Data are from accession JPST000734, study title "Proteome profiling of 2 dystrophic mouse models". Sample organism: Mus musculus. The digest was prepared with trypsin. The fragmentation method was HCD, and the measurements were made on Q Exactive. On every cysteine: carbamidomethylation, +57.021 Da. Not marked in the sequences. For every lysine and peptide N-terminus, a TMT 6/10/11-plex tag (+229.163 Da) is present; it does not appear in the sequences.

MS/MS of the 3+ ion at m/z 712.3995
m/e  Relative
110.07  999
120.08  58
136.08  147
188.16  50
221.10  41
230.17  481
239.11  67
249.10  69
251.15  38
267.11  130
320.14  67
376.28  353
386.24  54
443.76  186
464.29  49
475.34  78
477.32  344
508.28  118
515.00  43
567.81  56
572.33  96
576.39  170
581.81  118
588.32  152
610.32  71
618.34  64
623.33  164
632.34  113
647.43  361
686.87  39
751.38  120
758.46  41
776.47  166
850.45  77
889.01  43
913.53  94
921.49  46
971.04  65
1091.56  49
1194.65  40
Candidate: unassigned
Precursor neutral mass: 2134.177 Da